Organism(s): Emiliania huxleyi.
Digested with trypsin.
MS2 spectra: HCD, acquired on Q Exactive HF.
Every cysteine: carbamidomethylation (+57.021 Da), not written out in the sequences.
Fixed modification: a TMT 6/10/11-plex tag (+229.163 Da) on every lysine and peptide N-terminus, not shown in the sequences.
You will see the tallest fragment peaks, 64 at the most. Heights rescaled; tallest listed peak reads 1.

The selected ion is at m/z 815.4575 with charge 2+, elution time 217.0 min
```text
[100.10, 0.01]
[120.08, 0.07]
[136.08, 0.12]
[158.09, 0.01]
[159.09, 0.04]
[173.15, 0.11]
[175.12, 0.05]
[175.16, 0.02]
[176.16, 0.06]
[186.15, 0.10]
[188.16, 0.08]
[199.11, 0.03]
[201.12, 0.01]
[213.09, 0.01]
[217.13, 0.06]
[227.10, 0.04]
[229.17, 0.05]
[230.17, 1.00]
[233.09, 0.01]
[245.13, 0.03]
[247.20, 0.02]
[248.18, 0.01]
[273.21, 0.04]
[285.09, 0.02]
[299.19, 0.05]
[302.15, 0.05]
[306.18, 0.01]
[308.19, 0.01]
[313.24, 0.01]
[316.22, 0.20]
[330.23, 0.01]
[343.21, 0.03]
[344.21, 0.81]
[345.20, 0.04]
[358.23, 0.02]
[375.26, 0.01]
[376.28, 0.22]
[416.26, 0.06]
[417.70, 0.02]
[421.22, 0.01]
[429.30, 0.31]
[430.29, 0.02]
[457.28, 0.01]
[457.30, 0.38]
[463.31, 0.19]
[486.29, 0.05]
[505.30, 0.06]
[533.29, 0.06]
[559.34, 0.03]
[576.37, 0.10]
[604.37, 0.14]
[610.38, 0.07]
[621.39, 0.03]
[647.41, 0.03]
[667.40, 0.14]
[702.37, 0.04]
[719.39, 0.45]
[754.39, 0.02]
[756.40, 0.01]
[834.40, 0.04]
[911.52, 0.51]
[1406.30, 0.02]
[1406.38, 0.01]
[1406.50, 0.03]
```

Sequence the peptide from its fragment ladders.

Precursor m/z 815.4575 at 2+ works out to 1628.900 Da neutral mass.

y-ion series, C-terminus onward, starting at 19.018 (water plus a proton):
y1 376.28: +357.26 = K(+229.16)
y2 463.31: +87.03 = S
y3 610.38: +147.07 = F
y4 667.40: +57.02 = G
y6 911.52: +244.12 = possibly F + P, or L/I + M (order not shown)
Mass difference, last y ion to MH+: 718.39 = a gap (residues unknown)

b series | from N-terminus | start H+ (1.007):
b1 344.21: +343.20 = N with the terminal +229.16
b2 457.30: +113.09 = L/I
b3 604.37: +147.07 = F
b4 719.39: +115.02 = D

That gives NLFD(244.12 Da)GFSK; these steps do not settle the rest. Read L as L or I.

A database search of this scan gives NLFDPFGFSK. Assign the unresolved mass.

244.12: PF, 244.121 by calculation
Its calculated mass is 1628.897 Da, and the precursor gives 1628.900.

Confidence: 0.99
Marked peaks:
* 120.08 = imm(F)
* 213.09 = internal-DP
* 217.13 = internal-PF-CO
* 230.17 = whole tag
* 245.13 = internal-PF
* 302.15 = internal-PFG
* 316.22 = a(1)
* 344.21 = b(1)
* 376.28 = y(1)
* 429.30 = a(2)
* 457.30 = b(2)
* 463.31 = y(2)
* 576.37 = a(3)
* 604.37 = b(3)
* 610.38 = y(3)
* 667.40 = y(4)
* 702.37 = b(4)-NH3
* 719.39 = b(4)
* 911.52 = y(6)